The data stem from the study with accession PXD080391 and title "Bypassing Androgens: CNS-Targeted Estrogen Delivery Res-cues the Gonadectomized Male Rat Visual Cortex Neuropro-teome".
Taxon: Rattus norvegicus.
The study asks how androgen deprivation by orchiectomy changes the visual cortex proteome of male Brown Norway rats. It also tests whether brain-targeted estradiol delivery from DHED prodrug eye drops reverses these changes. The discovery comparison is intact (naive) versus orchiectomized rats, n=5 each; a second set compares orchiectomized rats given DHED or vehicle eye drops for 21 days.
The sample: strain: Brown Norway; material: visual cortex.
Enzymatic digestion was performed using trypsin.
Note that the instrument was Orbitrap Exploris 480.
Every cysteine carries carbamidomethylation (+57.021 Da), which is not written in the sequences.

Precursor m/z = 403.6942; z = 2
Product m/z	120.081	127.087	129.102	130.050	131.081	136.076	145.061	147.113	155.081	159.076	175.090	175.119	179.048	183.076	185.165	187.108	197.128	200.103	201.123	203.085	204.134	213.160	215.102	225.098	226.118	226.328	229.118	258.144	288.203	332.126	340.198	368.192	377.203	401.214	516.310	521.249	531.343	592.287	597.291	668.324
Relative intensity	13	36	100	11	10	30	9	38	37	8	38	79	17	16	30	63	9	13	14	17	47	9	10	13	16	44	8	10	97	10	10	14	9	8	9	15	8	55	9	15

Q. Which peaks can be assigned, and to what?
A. y(1) (175.119) | y(4) (521.249) | y(5) (592.287) | b(2) (215.102) | a(2) (187.108) | a(3) (258.144)

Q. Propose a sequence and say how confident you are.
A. DVASVCR (fairly confident, 90%)